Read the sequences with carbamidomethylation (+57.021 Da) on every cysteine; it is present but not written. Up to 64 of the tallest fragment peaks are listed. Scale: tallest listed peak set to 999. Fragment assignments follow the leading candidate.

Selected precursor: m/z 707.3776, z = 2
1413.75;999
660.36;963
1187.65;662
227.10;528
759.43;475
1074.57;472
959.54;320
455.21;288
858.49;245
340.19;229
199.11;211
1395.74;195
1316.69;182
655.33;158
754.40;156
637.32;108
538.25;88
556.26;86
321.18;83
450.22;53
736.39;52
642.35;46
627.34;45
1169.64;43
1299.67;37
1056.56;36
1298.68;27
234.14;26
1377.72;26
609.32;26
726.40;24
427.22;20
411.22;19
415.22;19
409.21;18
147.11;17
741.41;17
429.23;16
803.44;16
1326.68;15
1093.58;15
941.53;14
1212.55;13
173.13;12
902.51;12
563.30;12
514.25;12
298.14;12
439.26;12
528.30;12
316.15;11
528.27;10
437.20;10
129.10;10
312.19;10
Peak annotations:
| m/z | ion |
|---|---|
| 129.10 | y(1)-H2O |
| 147.11 | y(1) |
| 199.11 | a(2) |
| 227.10 | b(2) |
| 234.14 | y(2) |
| 298.14 | int(DTV-H2O) |
| 312.19 | a(3) |
| 316.15 | int(DTV) |
| 321.18 | y(3) |
| 340.19 | b(3) |
| 415.22 | int(DTVV) |
| 427.22 | a(4) |
| 429.23 | int(LDTV) |
| 437.20 | b(4)-H2O |
| 439.26 | int(VPLE) |
| 450.22 | y(4) |
| 455.21 | b(4) |
| 514.25 | int(PLESS) |
| 528.27 | a(5) |
| 538.25 | b(5)-H2O |
| 556.26 | b(5) |
| 563.30 | y(5) |
| 627.34 | a(6) |
| 637.32 | b(6)-H2O |
| 642.35 | y(6)-H2O |
| 655.33 | b(6) |
| 660.36 | y(6) |
| 726.40 | a(7) |
| 736.39 | b(7)-H2O |
| 741.41 | y(7)-H2O |
| 754.40 | b(7) |
| 759.43 | y(7) |
| 858.49 | y(8) |
| 941.53 | y(9)-H2O |
| 959.54 | y(9) |
| 1056.56 | y(10)-H2O |
| 1074.57 | y(10) |
| 1093.58 | b(10) |
| 1169.64 | y(11)-H2O |
| 1187.65 | y(11) |
| 1298.68 | y(12)-H2O |
| 1299.67 | y(12)-NH3 |
| 1316.69 | y(12) |
| 1413.75 | precursor |
Rank 1: PELDTVVPLESSK, probability 99%
Monoisotopic mass: 1412.7399 Da
Precursor mass error: +0.5 ppm
Share of listed intensity explained: 95%
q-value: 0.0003
Protein: Propionyl-CoA carboxylase beta chain, mitochondrial (Pccb, Q99MN9)
Position in protein: 302-314
Protein's organism: Mus musculus

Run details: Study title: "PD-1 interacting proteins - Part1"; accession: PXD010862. The sample originates from Mus musculus. Sample details: material: CD4+ effector T cells; extract: Strep-Tactin affinity purification of PD-1 complexes. Peptides were produced with trypsin as the protease. Analysis was carried out on Orbitrap Fusion Lumos. Processing: isotope clusters collapsed and converted to charge 1; other peaks left as measured.